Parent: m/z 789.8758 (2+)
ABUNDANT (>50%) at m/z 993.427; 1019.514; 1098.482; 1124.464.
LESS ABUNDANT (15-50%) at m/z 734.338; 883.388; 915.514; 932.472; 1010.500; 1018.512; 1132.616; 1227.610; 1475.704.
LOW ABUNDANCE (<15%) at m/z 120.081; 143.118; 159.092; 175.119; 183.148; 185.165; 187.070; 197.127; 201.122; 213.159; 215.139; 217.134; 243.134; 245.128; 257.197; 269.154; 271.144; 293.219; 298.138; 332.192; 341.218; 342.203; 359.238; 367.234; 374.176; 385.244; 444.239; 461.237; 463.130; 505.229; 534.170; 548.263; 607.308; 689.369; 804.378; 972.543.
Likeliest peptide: VLELMGSDWSEAGGK
Match confidence: 0.99
Matched intensity: 32%; Bonds covered: 8 of 14; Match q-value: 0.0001; Protein: Peptidase M20 dimerisation domain-containing protein (CHLRE_12g508500v5, A8IKB4); Residues: 515-529; Taxon: Chlamydomonas reinhardtii; Precursor neutral mass: 1577.737 Da
Assigned peaks: 159.092 W immonium; 185.165 a2; 213.159 b2; 332.192 y4; 342.203 b3; 374.176 int. ELM; 461.237 y5; 548.263 y6; 734.338 y7; 993.427 y10; 1124.464 y11

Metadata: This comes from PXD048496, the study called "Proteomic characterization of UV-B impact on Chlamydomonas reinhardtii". The sample originates from Chlamydomonas reinhardtii. Conditions of this sample: material: cells, membrane-enriched pellet; treatment: control (UV-B blocked); time: 16 h; medium: High Salt Medium. The protease used was trypsin. Instrument = Q Exactive HF.